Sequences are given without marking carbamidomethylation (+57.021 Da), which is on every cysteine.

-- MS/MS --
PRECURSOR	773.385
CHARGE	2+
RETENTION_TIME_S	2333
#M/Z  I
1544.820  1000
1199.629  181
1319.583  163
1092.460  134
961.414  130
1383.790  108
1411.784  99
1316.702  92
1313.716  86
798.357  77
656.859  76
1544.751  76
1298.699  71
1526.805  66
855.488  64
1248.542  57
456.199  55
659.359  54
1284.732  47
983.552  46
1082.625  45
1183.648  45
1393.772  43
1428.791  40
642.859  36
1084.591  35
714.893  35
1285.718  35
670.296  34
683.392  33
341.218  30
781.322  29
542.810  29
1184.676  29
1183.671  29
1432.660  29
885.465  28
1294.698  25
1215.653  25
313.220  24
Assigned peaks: internal-LAGV = 341.218 | y3 = 456.199 | y5 = 670.296 | y6-NH3 = 781.322 | y6 = 798.357 | y7 = 961.414 | y8 = 1092.460 | y10 = 1248.542 | y11 = 1319.583 | y12 = 1432.660
Call: ILAGVMYQDVYHH
Confidence in the match: 0.99
Modifications: none
Matched intensity: 22%
Observed mass: 1544.755 Da

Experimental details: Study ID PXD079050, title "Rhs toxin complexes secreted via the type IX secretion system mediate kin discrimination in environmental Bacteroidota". The specimen is from Chryseobacterium nematophagum. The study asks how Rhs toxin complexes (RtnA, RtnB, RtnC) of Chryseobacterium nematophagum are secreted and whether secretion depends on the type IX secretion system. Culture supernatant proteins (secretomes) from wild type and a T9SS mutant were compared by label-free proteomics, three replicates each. Sample conditions: material: culture supernatant (secreted proteins); time: overnight culture; extract: TCA precipitation. Digested with trypsin. Acquisition was done on timsTOF HT.